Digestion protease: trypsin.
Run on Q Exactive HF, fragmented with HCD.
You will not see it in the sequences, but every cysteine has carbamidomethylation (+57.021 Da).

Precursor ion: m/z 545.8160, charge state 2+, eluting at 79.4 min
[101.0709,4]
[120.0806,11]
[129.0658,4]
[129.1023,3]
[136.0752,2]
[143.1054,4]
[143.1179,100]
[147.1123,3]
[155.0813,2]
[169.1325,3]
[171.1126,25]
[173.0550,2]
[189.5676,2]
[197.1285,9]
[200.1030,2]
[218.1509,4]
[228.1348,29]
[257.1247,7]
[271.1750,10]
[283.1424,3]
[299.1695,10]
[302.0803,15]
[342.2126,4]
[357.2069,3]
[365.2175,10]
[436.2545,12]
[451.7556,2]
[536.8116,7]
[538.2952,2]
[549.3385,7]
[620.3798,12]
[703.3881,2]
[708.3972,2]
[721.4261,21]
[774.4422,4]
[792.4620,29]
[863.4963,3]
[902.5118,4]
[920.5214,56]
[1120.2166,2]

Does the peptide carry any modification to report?
No, nothing to report.

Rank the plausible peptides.
GIGAATALAFAK 0.99

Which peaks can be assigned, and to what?
147.1123	y(1)
218.1509	y(2)
365.2175	y(3)
436.2545	y(4)
549.3385	y(5)
620.3798	y(6)
721.4261	y(7)
792.4620	y(8)
863.4963	y(9)
920.5214	y(10)
171.1126	b(2)
228.1348	b(3)
299.1695	b(4)
129.1023	y(1)-H2O
774.4422	y(8)-H2O
902.5118	y(10)-H2O
451.7556	y(10)-H2O(2+)
708.3972	b(9)-H2O
143.1179	a(2)
271.1750	a(4)
536.8116	p-H2O(2+)
101.0709	int(GA-CO)
129.0658	int(GA)
200.1030	int(GAA)
120.0806	imm(F)

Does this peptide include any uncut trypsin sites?
No missed sites.

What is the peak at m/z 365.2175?
Peak m/z 365.2175 -> y(3): the last 3 residues (FAK), charge 1+.

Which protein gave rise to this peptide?
3-oxoacyl-[acyl-carrier-protein] reductase (BSQ49_03610, A0A3Q8CLK0, Liquorilactobacillus hordei), residues 16 to 27.

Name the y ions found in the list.
y1, y2, y3, y4, y5, y6, y7, y8, y9 and y10.